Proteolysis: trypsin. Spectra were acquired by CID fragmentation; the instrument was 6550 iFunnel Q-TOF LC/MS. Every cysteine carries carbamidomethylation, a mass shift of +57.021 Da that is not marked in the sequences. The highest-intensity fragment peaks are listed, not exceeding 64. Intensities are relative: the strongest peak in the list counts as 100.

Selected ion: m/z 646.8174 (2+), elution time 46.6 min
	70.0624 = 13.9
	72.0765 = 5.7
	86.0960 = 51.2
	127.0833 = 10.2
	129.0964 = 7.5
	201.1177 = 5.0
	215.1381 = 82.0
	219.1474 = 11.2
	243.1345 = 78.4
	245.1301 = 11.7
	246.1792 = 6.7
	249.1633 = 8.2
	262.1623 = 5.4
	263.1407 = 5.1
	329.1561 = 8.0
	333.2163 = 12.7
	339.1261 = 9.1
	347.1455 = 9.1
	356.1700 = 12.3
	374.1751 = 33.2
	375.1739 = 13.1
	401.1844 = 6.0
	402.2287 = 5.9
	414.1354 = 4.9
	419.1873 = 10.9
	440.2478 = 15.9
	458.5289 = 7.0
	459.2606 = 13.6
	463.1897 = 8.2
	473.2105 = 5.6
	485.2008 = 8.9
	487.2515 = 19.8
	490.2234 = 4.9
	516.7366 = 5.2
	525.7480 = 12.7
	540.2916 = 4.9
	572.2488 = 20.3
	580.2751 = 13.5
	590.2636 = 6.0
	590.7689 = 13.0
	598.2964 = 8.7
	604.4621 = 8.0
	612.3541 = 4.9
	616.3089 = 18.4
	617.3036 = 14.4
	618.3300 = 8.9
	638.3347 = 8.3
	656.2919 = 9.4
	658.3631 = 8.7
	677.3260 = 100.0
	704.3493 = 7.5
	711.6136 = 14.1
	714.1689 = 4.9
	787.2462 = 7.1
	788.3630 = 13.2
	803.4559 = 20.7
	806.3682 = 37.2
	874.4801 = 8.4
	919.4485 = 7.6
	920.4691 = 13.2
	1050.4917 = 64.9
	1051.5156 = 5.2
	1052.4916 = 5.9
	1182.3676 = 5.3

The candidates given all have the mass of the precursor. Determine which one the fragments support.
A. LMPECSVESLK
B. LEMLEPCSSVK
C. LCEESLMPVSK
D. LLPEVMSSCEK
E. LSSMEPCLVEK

Answer: B

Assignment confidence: very high, 99%
Fragment annotation: [(246.1792, "y2"), (333.2163, "y3"), (580.2751, "y5"), (677.3260, "y6"), (806.3682, "y7"), (919.4485, "y8"), (1050.4917, "y9"), (525.7480, "y9++"), (590.2636, "y10++"), (243.1345, "b2"), (374.1751, "b3"), (487.2515, "b4"), (616.3089, "b5"), (402.2287, "y4-H2O"), (788.3630, "y7-H2O"), (516.7366, "y9-H2O++"), (356.1700, "b3-H2O"), (598.2964, "b5-H2O"), (215.1381, "a2"), (459.2606, "a4"), (245.1301, "int. ML"), (70.0624, "imm P"), (86.0960, "imm L/I")]